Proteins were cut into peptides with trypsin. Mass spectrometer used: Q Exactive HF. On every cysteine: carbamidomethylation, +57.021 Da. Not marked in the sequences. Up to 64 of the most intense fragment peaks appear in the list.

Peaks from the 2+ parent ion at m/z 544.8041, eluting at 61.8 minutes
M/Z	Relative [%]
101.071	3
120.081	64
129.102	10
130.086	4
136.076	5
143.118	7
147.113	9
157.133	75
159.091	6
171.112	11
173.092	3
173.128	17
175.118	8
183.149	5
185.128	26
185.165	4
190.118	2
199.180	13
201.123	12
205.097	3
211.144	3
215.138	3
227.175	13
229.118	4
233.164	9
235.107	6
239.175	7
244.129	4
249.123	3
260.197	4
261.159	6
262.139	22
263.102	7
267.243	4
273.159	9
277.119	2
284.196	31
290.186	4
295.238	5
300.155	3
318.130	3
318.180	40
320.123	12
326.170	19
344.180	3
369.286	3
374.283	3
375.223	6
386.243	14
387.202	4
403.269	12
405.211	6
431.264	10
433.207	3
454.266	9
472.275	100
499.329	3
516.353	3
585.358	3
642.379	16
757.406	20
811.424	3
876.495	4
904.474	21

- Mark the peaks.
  [(147.113, "y1 +K"), (262.139, "y2 +D"), (375.223, "y3 +L"), (472.275, "y4 +P"), (585.358, "y5 +I"), (642.379, "y6 +G"), (757.406, "y7 +D"), (904.474, "y8 +F"), (185.128, "b2 +AL"), (129.102, "y1-H2O"), (130.086, "y1-NH3"), (244.129, "y2-H2O"), (454.266, "y4-H2O"), (157.133, "a2"), (143.118, "int(GI-CO)"), (171.112, "int(GI)"), (183.149, "int(IP-CO)"), (201.123, "int(LD-CO)"), (211.144, "int(IP)"), (229.118, "int(LD)"), (233.164, "int(LF-CO)"), (235.107, "int(FD-CO)"), (261.159, "int(LF)"), (263.102, "int(FD)"), (320.123, "int(FDG)"), (326.170, "int(PLD)"), (433.207, "int(LFDG)"), (120.081, "immonium F")]

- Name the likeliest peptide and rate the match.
  ALFDGIPLDK (very high, 99%)

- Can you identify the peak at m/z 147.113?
  Ion: y1. m/z: 147.113. Corresponds to the last residue (K), charge 1+.

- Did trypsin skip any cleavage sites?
  No.

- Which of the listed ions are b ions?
  b2.